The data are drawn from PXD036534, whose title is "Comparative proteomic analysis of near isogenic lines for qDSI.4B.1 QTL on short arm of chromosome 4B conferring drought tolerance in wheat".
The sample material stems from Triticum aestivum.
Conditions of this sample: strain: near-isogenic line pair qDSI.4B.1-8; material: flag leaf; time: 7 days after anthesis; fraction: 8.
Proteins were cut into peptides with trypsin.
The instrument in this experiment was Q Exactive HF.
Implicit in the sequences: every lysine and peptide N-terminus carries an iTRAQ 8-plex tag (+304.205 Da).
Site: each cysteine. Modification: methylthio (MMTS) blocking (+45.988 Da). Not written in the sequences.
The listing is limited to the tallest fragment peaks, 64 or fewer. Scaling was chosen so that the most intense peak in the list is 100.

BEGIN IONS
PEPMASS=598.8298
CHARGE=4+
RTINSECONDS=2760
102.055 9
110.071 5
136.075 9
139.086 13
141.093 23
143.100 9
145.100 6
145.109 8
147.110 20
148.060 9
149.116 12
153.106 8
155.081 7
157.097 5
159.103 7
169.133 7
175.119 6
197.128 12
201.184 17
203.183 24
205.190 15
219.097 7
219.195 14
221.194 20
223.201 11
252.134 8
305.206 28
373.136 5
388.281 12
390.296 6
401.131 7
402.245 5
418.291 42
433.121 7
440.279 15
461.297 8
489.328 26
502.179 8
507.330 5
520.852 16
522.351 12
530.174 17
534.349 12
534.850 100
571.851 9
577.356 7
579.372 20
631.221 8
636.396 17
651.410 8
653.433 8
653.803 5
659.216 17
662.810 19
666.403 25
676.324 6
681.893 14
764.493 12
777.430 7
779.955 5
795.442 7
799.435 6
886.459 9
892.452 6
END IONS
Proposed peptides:
  IAFKPPGCEESGKA (confidence 0.99)
Modified residues: only the fixed ones
Mass error: -6.6 ppm
Matched intensity: 39%
Cleavages seen: 8 of 13
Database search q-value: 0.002
Precursor neutral mass: 2391.290 Da
Specificity: one end was not made by the enzyme
Residues the ladder does not order: P5-E9, K13-A14
Fragment annotation: 534.850 = b4²⁺, 418.291 = b1, 489.328 = b2, 666.403 = y4, 579.372 = y3, 662.810 = y10²⁺, 636.396 = b3, 522.351 = y2, 102.055 = E immonium, 252.134 = internal-PPG, 651.410 = b7-H2O²⁺, 401.131 = internal-PPGC, 795.442 = y5, 577.356 = internal-SGK, 777.430 = y5-H2O, 799.435 = b9²⁺, 390.296 = a1, 653.803 = y10-H2O²⁺